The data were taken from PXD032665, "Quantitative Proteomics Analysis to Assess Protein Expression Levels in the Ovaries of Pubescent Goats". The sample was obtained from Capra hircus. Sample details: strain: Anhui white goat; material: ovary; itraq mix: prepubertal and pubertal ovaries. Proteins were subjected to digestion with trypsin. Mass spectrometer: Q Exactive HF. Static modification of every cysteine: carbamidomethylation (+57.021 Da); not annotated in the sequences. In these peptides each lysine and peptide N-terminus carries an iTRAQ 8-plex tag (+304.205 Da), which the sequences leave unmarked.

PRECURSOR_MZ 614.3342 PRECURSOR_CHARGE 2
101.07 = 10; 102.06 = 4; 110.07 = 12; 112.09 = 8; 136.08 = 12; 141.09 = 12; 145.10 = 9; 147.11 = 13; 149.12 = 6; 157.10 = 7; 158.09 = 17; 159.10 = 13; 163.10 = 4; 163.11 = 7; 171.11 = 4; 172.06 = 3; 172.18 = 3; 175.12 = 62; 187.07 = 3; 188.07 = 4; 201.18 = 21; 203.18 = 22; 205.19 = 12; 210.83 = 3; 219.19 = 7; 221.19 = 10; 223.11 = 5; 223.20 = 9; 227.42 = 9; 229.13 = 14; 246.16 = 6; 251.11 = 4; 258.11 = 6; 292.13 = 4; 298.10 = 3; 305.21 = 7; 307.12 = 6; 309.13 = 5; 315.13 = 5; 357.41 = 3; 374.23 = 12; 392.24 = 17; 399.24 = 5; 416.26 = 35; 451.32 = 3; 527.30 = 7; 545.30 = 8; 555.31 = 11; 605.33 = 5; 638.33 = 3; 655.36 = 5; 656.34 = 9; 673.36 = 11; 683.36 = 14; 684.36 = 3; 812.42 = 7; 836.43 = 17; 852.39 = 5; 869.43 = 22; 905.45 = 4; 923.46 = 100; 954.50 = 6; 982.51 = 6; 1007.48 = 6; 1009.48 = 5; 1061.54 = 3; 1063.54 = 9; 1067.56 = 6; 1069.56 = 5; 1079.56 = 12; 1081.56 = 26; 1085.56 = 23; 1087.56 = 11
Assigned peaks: 175.12 y1 +R, 246.16 y2 +A, 416.26 y4 +GL, 545.30 y5 +E, 673.36 y6 +Q, 836.43 y7 +Y, 392.24 b1 +S, 555.31 b2 +Y, 683.36 b3 +Q, 812.42 b4 +E, 869.43 b5 +G, 982.51 b6 +L, 158.09 y1-NH3, 229.13 y2-NH3, 399.24 y4-NH3, 655.36 y6-H2O, 656.34 y6-NH3, 852.39 b5-NH3, 527.30 a2, 605.33 p-H2O++, 101.07 immonium Q, 102.06 immonium E, 112.09 immonium R-NH3, 136.08 immonium Y, 305.21 cleaved tag
Candidate: SYQEGLAR, probability 99%
Theoretical neutral mass: 1226.6562 Da
Precursor error: -1.9 ppm
Matched intensity: 41%
Cleavages seen: 7 of 7
From protein: Protein AAR2 homolog (AAR2, A0A8C2SDU7)
Position in protein: 187-194
Species: Capra hircus
Residues the ladder does not order: none